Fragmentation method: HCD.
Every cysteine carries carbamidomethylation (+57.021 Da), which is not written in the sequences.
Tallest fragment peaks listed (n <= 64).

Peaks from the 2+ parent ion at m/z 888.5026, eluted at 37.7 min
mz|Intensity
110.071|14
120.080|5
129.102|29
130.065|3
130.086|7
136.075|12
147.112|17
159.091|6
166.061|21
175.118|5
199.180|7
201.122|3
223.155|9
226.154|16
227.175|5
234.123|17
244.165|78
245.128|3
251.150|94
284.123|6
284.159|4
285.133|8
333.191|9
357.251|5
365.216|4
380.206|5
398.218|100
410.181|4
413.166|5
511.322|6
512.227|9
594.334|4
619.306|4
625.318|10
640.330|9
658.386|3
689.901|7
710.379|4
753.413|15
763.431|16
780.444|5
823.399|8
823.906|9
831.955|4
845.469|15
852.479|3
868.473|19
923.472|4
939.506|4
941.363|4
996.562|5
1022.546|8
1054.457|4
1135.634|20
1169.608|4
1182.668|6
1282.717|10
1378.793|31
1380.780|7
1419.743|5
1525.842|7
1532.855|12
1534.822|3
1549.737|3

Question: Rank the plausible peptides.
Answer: IHFPVSVKPGEEVIPK
Estimated confidence: 0.99

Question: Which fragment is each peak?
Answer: y1 = 147.11 | y2 = 244.17 | y3 = 357.25 | y8 = 868.47 | y9 = 996.56 | y11 = 1182.67 | y13 = 1378.79 | y13(2+) = 689.90 | y14 = 1525.84 | y14(2+) = 763.43 | y15(2+) = 831.96 | b2 = 251.15 | b3 = 398.22 | b5 = 594.33 | b7 = 780.44 | b13 = 1419.74 | b13(2+) = 710.38 | b14 = 1532.86 | y1-H2O = 129.10 | y1-NH3 = 130.09 | y2-H2O = 226.15 | y7-H2O = 753.41 | b3-H2O = 380.21 | a2 = 223.16 | int FP = 245.13 | int PGE = 284.12 | int PVS = 284.16 | int HF = 285.13 | int PGEE = 413.17 | int PVSVK = 511.32 | int PGEEVI = 625.32 | immonium H = 110.07 | immonium F = 120.08

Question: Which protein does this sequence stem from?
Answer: Aldo-keto reductase family 1 member C1 (AKR1C1, Q04828), residues 116 to 131 (not unique: other genes encoding it, 1).

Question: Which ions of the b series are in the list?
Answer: b2, b3, b5, b7, b13 and b14.

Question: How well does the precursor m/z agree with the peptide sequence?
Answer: Since the calculated m/z is 888.5064, the error works out to -4.2 ppm.

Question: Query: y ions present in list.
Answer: y1, y2, y3, y8, y9, y11, y13, y14 and y15.